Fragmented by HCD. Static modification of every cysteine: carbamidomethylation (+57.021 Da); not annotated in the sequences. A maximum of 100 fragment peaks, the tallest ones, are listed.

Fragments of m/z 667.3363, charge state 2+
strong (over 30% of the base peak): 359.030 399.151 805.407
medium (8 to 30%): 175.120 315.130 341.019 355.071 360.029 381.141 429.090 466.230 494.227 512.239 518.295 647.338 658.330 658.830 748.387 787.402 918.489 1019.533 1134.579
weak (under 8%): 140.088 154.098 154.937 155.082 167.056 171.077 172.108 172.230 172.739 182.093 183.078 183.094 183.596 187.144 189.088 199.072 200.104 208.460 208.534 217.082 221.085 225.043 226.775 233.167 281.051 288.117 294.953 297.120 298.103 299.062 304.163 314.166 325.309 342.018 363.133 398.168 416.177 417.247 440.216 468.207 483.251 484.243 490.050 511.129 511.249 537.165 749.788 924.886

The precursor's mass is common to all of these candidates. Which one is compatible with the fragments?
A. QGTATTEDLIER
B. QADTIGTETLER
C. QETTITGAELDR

Option B: QADTIGTETLER.

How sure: near certain
Explained peaks:
a_2 172.108
y_1 175.120
b_2-H2O 182.093
b_2-NH3 183.078
b_2-H2O iso1 183.094
internal DT-CO 189.088
internal DT-H2O 199.072
b_2 200.104
internal DT 217.082
b_3-H2O 297.120
b_3-NH3 298.103
y_2 304.163
b_3 315.130
b_4-H2O 398.168
b_4-NH3 399.151
b_4 416.177
y_3 417.247
b_5-H2O 511.249
b_5-NH3 512.239
y_4 518.295
y_5 647.338
p-H2O^2 658.330
p-NH3^2 658.830
y_6 748.387
y_7-H2O 787.402
y_7 805.407
y_8 918.489
y_9 1019.533
y_10 1134.579